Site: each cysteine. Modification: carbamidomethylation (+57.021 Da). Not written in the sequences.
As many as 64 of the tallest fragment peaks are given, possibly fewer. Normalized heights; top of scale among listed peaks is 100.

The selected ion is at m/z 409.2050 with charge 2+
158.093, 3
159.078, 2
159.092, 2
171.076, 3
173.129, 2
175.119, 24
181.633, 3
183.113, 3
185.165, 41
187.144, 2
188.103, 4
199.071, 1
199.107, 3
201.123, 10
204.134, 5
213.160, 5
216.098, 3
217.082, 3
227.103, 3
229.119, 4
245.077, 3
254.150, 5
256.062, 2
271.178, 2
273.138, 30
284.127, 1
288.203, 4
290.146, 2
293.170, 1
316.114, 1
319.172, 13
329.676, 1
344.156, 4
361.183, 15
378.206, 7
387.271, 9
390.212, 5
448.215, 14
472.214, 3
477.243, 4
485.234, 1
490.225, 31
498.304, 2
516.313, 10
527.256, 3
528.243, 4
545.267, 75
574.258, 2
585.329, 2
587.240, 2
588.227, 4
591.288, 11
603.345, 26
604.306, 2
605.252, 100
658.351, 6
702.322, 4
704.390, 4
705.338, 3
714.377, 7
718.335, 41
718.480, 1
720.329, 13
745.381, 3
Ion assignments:
175.119: y1 +R
290.146: y2 +D
361.183: y3 +A
490.225: y4 +E
605.252: y5 +D
718.335: y6 +L
213.160: b2 +VL
158.093: y1-NH3
344.156: y3-NH3
472.214: y4-H2O
587.240: y5-H2O
588.227: y5-NH3
185.165: a2
201.123: internal LD-CO
217.082: internal DE-CO
229.119: internal LD
245.077: internal DE
316.114: internal DEA
Best hit: VLDEADR (confidence 0.99)
Modified residues: none; Formula: C33H56N10O14; Monoisotopic mass: 816.3977 Da; Matched intensity: 49%; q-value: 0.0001
Probably co-isolated: ASLPEGSR/2 at m/z 408.71, with b2 159.078, y3 319.172, y4 448.215, y5 545.267, y6 658.351, y7 745.381

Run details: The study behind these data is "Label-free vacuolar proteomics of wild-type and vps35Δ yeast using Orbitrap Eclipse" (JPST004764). The sample was sourced from Saccharomyces cerevisiae. Conditions of this sample: strain: BY4741; material: isolated vacuoles; genotype: vps35 deletion; time: stationary phase. enzyme=trypsin. The peptide ions were fragmented by HCD; the mass spectrometer was Orbitrap Eclipse.